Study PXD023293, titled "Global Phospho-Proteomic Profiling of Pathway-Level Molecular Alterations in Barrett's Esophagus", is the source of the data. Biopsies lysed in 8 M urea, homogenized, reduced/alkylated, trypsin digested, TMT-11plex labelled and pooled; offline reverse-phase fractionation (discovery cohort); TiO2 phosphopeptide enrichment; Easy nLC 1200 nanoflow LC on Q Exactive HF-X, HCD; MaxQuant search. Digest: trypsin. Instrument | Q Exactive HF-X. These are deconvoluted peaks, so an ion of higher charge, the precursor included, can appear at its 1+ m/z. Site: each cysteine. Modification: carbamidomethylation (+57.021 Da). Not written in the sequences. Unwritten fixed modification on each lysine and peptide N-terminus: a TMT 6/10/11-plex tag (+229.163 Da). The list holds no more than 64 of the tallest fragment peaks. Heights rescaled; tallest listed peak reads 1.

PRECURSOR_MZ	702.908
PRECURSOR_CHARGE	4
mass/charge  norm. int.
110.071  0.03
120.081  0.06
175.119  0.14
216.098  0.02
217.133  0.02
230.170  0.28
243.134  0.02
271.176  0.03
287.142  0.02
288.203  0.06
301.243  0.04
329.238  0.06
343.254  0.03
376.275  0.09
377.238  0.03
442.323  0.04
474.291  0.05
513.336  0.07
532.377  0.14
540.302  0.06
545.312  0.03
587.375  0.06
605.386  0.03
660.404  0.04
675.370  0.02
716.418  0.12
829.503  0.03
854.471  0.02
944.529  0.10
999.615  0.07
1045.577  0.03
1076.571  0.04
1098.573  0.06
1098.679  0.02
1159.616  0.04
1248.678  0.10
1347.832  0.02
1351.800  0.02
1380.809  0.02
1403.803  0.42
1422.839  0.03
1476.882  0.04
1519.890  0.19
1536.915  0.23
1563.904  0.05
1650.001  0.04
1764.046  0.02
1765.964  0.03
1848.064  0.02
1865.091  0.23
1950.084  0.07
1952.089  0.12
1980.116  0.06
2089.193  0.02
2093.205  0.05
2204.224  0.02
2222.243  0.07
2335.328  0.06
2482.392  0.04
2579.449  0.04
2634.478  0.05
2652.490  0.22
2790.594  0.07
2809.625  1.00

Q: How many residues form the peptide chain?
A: Number of residues: 21.

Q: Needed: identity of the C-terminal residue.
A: R (arginine).

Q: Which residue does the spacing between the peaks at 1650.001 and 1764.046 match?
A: The residue matching the gap of 114.045 is asparagine (N), residue mass 114.043.

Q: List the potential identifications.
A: PFLELDTNLPANRVPAGLEKR
Estimated probability: 99%
Lower-ranked matches: none found

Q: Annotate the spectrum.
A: 230.170 (cleaved tag); 1536.915 (y_12); 1865.091 (y_15); 1519.890 (y_12-NH3); 175.119 (y_1); 532.377 (y_2); 716.418 (b_4); 944.529 (b_6); 2222.243 (y_18); 999.615 (y_7); 120.081 (imm F); 2335.328 (y_19); 1980.116 (y_16); 587.375 (b_3); 2093.205 (y_17); 2634.478 (b_20); 474.291 (b_2); 1650.001 (y_13); 1159.616 (b_8); 2482.392 (y_20); 829.503 (b_5); 1045.577 (b_7); 1422.839 (y_11-NH3); 1764.046 (y_14); 1351.800 (y_10-NH3); 1848.064 (y_15-NH3); 1098.679 (y_8); 2204.224 (y_18-H2O)

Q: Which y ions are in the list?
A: y1, y2, y7, y8, y12, y13, y14, y15, y16, y17, y18, y19 and y20.

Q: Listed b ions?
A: b2, b3, b4, b5, b6, b7, b8 and b20.

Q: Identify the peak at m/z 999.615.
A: m/z: 999.615 | Ion: y_7 | Description: the last 7 residues (PAGLEKR), charge 1+